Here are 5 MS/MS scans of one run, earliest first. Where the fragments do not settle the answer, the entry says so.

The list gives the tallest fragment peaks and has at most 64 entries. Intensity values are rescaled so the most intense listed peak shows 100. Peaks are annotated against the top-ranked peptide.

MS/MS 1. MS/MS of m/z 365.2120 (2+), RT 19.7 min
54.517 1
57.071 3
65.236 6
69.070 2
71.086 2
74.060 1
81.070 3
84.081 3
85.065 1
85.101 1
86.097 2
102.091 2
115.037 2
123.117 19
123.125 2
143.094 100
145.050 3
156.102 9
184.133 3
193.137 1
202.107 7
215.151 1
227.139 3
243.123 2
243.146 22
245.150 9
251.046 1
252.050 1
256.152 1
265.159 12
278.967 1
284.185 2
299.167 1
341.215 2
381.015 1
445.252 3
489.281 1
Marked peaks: no assignments
Top hit: unknown

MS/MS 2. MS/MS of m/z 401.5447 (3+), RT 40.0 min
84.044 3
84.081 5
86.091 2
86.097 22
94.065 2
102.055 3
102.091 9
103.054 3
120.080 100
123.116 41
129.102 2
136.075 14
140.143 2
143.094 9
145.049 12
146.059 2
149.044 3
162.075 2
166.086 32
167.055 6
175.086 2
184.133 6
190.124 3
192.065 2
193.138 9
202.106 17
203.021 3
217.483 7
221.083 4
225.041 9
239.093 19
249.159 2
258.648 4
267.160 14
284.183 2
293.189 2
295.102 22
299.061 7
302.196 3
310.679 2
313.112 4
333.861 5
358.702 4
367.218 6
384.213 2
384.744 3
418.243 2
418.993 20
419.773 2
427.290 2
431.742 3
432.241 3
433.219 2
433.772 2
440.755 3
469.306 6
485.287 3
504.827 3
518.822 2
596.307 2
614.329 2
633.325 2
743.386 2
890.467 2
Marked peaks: 120.080 immonium F; 166.086 y1; 86.097 immonium L/I; 136.075 immonium Y; 84.081 immonium K-NH3; 102.055 immonium E; 485.287 b4; 84.044 immonium E-H2O; 890.467 b7
Top hit: RAKEYLEFF 0.70 or other 0.30

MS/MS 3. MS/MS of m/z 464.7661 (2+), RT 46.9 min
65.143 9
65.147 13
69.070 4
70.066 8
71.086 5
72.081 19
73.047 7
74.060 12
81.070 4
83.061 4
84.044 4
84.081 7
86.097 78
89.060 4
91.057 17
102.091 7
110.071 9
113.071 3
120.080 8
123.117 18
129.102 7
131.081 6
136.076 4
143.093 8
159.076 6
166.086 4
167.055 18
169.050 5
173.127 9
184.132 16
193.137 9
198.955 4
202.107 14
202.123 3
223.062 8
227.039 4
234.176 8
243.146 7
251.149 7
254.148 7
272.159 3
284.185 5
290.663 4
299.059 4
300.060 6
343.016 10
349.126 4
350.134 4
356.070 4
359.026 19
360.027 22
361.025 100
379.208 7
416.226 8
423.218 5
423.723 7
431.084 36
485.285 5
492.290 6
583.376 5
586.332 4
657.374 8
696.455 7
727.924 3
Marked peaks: 86.097 immonium L/I; 72.081 immonium V; 110.071 immonium H; 120.080 immonium F; 416.226 y3; 657.374 y6; 254.148 b3-H2O; 379.208 int(AAVH); 159.076 b2; 131.081 a2; 586.332 y5; 166.086 y1; 272.159 b3
Top hit: ASLAAVHLF 0.95
Formula: C44H69N11O11 | Monoisotopic mass: 927.5178 Da | Organism: Homo sapiens

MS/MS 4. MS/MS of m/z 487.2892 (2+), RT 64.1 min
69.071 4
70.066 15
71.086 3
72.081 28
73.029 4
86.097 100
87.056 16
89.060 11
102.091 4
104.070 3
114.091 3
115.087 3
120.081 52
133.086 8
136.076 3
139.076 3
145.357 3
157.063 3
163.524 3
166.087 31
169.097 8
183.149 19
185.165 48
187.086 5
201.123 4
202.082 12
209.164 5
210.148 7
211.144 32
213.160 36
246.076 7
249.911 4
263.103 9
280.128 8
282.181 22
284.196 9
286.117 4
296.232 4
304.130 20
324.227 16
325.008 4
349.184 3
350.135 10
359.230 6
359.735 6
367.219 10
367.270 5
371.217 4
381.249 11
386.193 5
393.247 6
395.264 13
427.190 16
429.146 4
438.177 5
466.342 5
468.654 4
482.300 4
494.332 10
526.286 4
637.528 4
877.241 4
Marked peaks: 86.097 immonium L/I; 120.081 immonium F; 185.165 a2; 213.160 b2; 211.144 int(PI); 166.087 y1; 72.081 immonium V; 282.181 int(IAP); 183.149 int(PI-CO); 324.227 int(PII); 87.056 immonium N; 70.066 immonium P; 395.264 int(IAPI); 202.082 int(SN); 381.249 b4; 494.332 b5; 350.135 y3-NH3; 284.196 b3; 263.103 y2-NH3; 169.097 int(AP); 280.128 y2; 201.123 int(IS)
Top hit: VIAPIISNF 0.90
Formula: C47H76N10O12 | Monoisotopic mass: 972.5644 Da | Organism: Homo sapiens

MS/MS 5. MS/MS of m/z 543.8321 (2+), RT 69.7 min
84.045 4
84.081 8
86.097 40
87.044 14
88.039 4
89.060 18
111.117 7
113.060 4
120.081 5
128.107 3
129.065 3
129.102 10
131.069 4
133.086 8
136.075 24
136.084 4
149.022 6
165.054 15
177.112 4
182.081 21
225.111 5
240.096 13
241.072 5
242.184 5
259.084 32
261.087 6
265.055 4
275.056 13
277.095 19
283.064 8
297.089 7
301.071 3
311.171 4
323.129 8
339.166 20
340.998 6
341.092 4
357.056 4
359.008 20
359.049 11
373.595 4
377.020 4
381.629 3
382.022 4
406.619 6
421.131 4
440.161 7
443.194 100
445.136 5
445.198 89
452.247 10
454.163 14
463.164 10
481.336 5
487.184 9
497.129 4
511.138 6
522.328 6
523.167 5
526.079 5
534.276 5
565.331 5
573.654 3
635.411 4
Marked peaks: 86.097 immonium L/I; 136.075 immonium Y; 182.081 y1; 339.166 b3; 240.096 b2; 452.247 b4; 84.081 immonium K-NH3; 522.328 y4; 565.331 b5; 311.171 a3; 84.045 a1; 635.411 y5
Top hit: [Gln->pyro-Glu]-QQVLLKVLY 0.98
Formula: C53H87N11O13 | Monoisotopic mass: 1085.6485 Da | Organism: Homo sapiens

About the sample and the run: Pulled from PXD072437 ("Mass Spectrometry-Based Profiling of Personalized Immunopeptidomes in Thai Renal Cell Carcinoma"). Biological source: Homo sapiens. The peptides were measured without protease digestion. Mass spectrometer: Q Exactive HF.